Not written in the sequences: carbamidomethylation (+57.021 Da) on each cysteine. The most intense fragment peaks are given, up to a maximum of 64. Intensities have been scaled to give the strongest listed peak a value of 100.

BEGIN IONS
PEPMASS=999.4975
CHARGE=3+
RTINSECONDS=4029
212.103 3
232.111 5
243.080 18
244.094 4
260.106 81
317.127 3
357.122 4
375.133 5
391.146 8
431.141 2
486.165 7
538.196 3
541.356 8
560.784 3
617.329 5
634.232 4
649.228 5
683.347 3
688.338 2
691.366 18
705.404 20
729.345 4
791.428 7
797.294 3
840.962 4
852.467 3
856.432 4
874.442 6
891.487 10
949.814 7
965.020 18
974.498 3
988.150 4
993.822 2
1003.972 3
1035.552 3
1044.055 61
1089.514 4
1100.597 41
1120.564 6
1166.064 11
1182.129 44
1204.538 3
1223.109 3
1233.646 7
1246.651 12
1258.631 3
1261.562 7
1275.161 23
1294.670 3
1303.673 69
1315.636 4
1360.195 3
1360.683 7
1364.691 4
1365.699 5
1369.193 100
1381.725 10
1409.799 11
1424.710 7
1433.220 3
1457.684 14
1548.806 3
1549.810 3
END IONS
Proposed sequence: MQMGGEYLSAFTVGDQLLWGAAEPLRR
Confidence: 99%
PTMs: none
Monoisotopic mass: 2995.4684 Da
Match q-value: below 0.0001
Source protein: Aspartate-semialdehyde dehydrogenase (asd, Q0K8H1)
Protein positions: 344-370
Species: Cupriavidus necator
Precursor neutral mass: 2995.471 Da
Order not shown by the fragments: S9-A10, G14-D15, Q16-E23, P24-R27
Annotated peaks:
- a2, 232.11
- b2-NH3, 243.08
- int DQ, 244.09
- b2, 260.11
- int QMG, 317.13
- int MGGE, 375.13
- b3, 391.15
- b4-NH3, 431.14
- y4, 541.36
- b6, 634.23
- y12^2, 705.40
- y14^2, 791.43
- b7, 797.29
- y15^2, 840.96
- y8-NH3, 852.47
- y16^2, 891.49
- y17^2, 965.02
- precursor-NH3^3, 993.82
- y19^2, 1044.06
- y20^2, 1100.60
- y21^2, 1182.13
- y22^2, 1246.65
- y23^2, 1275.16
- y24-H2O^2, 1294.67
- y24^2, 1303.67
- y25-H2O^2, 1360.20
- y25-NH3^2, 1360.68
- y25^2, 1369.19
- y12, 1409.80
- y26-NH3^2, 1424.71
- y26^2, 1433.22

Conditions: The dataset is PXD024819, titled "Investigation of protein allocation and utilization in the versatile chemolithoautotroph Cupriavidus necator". The specimen is from Cupriavidus necator H16. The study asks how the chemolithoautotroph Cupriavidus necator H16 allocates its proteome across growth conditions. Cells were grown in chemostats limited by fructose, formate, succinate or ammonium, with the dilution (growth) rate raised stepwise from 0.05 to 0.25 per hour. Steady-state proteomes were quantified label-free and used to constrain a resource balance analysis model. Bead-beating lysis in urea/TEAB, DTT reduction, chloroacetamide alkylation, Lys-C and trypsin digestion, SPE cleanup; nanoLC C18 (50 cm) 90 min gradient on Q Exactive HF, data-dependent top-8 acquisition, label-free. The digestion used trypsin. MS instrument: Q Exactive HF | fragmentation: HCD.